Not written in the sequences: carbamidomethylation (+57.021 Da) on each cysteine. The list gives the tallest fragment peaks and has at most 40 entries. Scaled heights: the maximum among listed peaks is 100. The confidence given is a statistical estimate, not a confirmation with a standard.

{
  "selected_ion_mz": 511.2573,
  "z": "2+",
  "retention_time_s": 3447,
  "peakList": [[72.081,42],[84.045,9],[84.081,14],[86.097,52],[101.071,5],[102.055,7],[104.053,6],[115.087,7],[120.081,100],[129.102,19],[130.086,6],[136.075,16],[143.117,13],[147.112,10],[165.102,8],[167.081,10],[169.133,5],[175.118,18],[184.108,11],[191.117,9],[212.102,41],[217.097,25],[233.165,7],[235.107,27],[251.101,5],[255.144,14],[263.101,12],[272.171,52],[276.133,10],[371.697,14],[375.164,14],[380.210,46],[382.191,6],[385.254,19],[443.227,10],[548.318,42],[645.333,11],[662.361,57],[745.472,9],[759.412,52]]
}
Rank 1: FDPNYIPR
Estimated confidence: firm, 99%
Not ruled out: none
Formula: C48H68N12O13 | Calculated mass: 1020.5029 Da | Matched intensity: 71% | Bond coverage: 6 of 7 | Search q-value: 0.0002 | Protein: Protein SVP26 (SVP26, P38869) | Residues: 125-132 | Taxon: Saccharomyces cerevisiae | Order taken from the database: F1-D2
Peak annotations:
y(1)	175.12
y(2)	272.17
y(3)	385.25
y(4)	548.32
y(5)	662.36
y(6)	759.41
y(6)++	380.21
b(2)	263.10
y(2)-NH3	255.14
y(5)-NH3	645.33
y(6)-NH3++	371.70
a(2)	235.11
internal PN-CO	184.11
internal PN	212.10
internal PNY	375.16
imm(L/I)	86.10
imm(F)	120.08
imm(Y)	136.08

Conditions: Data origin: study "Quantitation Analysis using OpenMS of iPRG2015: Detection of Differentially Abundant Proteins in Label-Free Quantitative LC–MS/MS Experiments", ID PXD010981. The material is from Saccharomyces cerevisiae. Conditions of this sample: strain: S288c (ATCC 204508); material: tryptic digest of whole cells with spiked-in protein digests; spike-in mixture: sample 1. The proteins were cleaved with trypsin. Spectra from Q Exactive, fragmentation method HCD.